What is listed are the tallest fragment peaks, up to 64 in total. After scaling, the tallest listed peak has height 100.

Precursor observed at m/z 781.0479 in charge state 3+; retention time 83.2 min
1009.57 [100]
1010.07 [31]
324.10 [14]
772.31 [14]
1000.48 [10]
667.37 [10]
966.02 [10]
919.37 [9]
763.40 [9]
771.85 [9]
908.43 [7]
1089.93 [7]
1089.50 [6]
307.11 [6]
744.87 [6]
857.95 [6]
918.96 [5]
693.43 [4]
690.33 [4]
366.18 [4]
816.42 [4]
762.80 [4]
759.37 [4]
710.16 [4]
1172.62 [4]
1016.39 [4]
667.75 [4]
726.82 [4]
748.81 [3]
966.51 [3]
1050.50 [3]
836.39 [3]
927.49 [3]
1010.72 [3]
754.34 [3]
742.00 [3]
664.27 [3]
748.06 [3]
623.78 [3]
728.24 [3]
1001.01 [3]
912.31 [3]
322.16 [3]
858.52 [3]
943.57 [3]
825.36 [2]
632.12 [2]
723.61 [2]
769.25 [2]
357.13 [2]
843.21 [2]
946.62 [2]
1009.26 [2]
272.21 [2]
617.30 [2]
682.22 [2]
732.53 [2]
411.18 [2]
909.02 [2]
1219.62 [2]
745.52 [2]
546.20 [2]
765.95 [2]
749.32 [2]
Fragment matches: 357.13 = y3 | 816.42 = y7 | 1172.62 = y10 | 693.43 = y12^2 | 857.95 = y15^2 | 908.43 = y16^2 | 966.02 = y17^2 | 1009.57 = y18^2 | 324.10 = b2 | 411.18 = b3 | 843.21 = b7 | 763.40 = b13^2 | 919.37 = b16^2 | 1000.48 = y18-H2O^2 | 667.37 = y18-H2O^3
Shortlist:
1. YC[Carbamidomethyl]SDTDTINVEVQPSKFPLK (0.99)
Formula: C103H161N25O35S; Precursor error: -3.8 ppm; Intensity explained: 49%; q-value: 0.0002; Organism: Prymnesium parvum; Measured neutral mass: 2340.122 Da; Order taken from the database: Y1-C2, D6-T7, N9-V10, E11-Q13, P14-K16, P18-K20

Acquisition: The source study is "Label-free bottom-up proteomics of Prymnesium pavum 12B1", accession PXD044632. The biological source of the sample is Prymnesium parvum. Conditions of this sample: strain: 12B1; material: lyophilized cell pellet; extract: tryptic peptides (urea/SDS lysate). The protein sample was treated with trypsin for digestion. Spectra from Orbitrap Fusion, fragmentation method CID. The fragment scans are low resolution (about ±0.5 m/z).